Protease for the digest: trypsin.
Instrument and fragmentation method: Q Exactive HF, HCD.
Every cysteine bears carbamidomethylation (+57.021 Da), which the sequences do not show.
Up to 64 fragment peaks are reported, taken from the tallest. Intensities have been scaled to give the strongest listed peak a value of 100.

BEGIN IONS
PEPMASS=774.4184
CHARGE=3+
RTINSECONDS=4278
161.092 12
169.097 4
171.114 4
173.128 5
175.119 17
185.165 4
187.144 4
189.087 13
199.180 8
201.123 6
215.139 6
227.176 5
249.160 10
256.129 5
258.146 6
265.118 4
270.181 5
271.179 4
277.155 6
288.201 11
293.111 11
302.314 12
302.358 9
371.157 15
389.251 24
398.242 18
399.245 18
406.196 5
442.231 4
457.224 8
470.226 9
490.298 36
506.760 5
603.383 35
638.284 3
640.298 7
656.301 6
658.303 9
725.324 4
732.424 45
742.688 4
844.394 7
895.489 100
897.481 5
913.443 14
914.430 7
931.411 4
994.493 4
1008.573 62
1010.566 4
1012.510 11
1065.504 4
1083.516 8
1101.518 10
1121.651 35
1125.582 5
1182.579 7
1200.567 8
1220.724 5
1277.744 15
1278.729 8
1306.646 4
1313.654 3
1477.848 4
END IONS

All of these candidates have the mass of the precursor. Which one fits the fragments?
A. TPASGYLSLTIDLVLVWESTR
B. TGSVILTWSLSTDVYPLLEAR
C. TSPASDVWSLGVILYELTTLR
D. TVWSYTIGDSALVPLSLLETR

Option C, TSPASDVWSLGVILYELTTLR.

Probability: 99%
Peak identities: a_2 = 161.092, int PA = 169.097, int LG = 171.114, int SL-CO = 173.128, y_1 = 175.119, int LT-CO = 187.144, b_2 = 189.087, int IL-CO = 199.180, int SL = 201.123, int LT = 215.139, int IL = 227.176, int LY-CO = 249.160, int SPA = 256.129, a_3 = 258.146, int YE-CO = 265.118, int LGV = 270.181, y_2-NH3 = 271.179, int LY = 277.155, y_2 = 288.201, int YE = 293.111, int PASD = 371.157, y_3 = 389.251, int LYE = 406.196, int PASDV = 470.226, y_4 = 490.298, y_5 = 603.383, b_7-H2O = 640.298, int PASDVW = 656.301, b_7 = 658.303, y_6 = 732.424, y_7 = 895.489, b_9 = 931.411, y_8 = 1008.573, b_11-H2O = 1083.516, b_11 = 1101.518, y_9 = 1121.651, b_12-H2O = 1182.579, y_10 = 1220.724, y_11 = 1277.744, y_13 = 1477.848